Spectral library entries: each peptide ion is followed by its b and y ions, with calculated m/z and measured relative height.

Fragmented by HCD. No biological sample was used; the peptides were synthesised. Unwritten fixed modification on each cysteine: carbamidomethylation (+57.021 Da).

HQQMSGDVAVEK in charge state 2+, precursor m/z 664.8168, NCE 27
147.113	28	y1
266.125	100	b2
276.155	54	y2
375.224	25	y3
394.183	14	b3
442.190	15	b8^2+
446.261	17	y4
477.709	15	b9^2+
525.224	13	b4
527.243	8	b10^2+
545.329	31	y5
596.287	30	y11^2+
717.378	5	y7
784.304	44	b7
804.410	27	y8
883.373	28	b8
935.450	43	y9
954.410	55	b9
1053.478	51	b10
1063.509	95	y10
1182.521	31	b11
1191.567	27	y11

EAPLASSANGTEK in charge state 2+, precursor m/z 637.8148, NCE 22
147.113	1	y1
201.087	2	b2
276.155	1	y2
298.140	1	b3
377.203	1	y3
411.224	2	b4
432.707	1	y9^2+
434.225	1	y4
482.261	4	b5
489.249	1	y10^2+
537.775	100	y11^2+
548.267	2	y5
569.293	1	b6
573.293	2	y12^2+
619.305	2	y6
656.325	1	b7
706.337	5	y7
727.362	1	b8
793.369	13	y8
841.405	1	b9
864.406	8	y9
898.427	1	b10
977.490	1	y10
999.474	1	b11
1074.543	3	y11
1128.517	1	b12

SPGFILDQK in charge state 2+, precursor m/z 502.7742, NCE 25
147.113	6	y1
185.092	28	b2
242.114	14	b3
275.171	35	y2
308.687	2	y5^2+
382.221	1	y6^2+
389.182	19	b4
390.198	14	y3
410.732	3	y7^2+
459.258	100	y8^2+
502.266	20	b5
503.282	98	y4
615.350	7	b6
616.366	43	y5
730.377	30	b7
763.435	16	y6
820.456	69	y7
858.436	3	b8
917.509	4	y8

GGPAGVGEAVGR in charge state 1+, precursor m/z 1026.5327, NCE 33
175.119	54	y1
212.103	10	b3
232.140	19	y2
283.140	12	b4
331.209	15	y3
340.162	43	b5
402.246	100	y4
439.230	36	b6
496.251	9	b7
531.289	10	y5
588.310	17	y6
625.294	19	b8
687.378	8	y7
696.331	35	b9
744.400	16	y8
795.400	21	b10
815.437	6	y9
852.421	7	b11
912.490	15	y10
969.511	6	y11

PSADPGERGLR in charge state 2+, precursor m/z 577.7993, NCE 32
175.119	2	y1
185.092	1	b2
256.129	1	b3
288.203	1	y2
345.224	1	y3
371.156	6	b4
392.725	100	y7^2+
450.238	1	y8^2+
468.209	1	b5
485.757	1	y9^2+
490.743	1	b10^2+
501.326	1	y4
529.273	1	y10^2+
654.273	1	b7
687.390	1	y6
784.442	4	y7
810.374	1	b8
867.396	1	b9
899.469	1	y8
970.506	1	y9
980.480	1	b10
1057.538	1	y10